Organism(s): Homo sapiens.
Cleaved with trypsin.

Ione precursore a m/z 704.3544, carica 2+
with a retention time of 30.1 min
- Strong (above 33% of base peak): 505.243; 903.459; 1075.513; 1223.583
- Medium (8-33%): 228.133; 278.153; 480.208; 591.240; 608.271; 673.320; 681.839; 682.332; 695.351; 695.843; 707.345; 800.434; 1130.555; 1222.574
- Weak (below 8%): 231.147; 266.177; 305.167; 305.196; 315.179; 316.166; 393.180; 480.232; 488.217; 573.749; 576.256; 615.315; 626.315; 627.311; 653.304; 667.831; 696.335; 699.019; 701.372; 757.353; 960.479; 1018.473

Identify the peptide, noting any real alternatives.
[Carbamidomethyl]-KFGDPVVQSDMK, probability 90%

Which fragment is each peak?
internal VQ at 228.13; y2 at 278.15; a2 at 305.20; b2-18 at 315.18; b2-17 at 316.17; y3 at 393.18; y4 at 480.21; b4-17 at 488.22; b4 at 505.24; y5-17 at 591.24; y5 at 608.27; internal PVVQSD at 626.32; precursor-18^2+ at 695.35; precursor-17^2+ at 695.84; b6 at 701.37; y6 at 707.35; b7 at 800.43; y8 at 903.46; y9 at 1018.47; y10 at 1075.51; b10 at 1130.56; y11 at 1222.57; y11 isotope at 1223.58

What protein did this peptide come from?
Heat shock 70 kDa protein 1A (HSPA1A, P0DMV8), residues 77 to 88.

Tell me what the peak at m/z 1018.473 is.
The ion y9 accounts for m/z 1018.473: the last 9 residues (DPVVQSDMK), charge 1+.

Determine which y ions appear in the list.
y2, y3, y4, y5, y6, y8, y9, y10 and y11.

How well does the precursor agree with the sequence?
The expected m/z is 704.3505, making the error +5.6 ppm.